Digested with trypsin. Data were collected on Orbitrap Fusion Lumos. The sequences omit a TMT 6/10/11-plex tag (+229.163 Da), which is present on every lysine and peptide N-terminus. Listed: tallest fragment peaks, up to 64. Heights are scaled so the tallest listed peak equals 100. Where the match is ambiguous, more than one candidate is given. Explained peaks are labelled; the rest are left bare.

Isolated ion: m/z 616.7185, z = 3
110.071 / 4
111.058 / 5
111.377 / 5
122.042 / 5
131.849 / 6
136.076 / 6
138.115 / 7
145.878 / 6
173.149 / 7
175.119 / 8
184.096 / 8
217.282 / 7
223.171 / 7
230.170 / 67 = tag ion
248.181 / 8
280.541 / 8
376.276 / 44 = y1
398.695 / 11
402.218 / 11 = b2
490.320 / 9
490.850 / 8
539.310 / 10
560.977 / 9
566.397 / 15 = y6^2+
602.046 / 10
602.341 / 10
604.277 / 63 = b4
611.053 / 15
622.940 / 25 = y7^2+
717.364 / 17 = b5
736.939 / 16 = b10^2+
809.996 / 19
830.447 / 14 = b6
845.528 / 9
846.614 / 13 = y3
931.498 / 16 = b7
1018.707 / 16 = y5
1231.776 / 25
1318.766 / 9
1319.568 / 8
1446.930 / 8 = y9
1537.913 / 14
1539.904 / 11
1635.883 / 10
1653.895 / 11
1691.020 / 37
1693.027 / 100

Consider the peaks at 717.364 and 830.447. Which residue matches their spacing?
Subtraction gives 113.083, which matches the residue mass of leucine or isoleucine (L/I) (113.084).

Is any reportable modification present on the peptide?
No, none.

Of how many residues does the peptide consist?
11 amino acid residues.

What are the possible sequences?
1. GDSDILTALKK (confidence 0.99)

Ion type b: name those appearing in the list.
b2, b4, b5, b6, b7 and b10.

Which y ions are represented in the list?
y1, y3, y5, y6, y7 and y9.

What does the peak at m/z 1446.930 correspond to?
What appears at m/z 1446.930 is y9, namely the last 9 residues (SDILTALKK), charge 1+.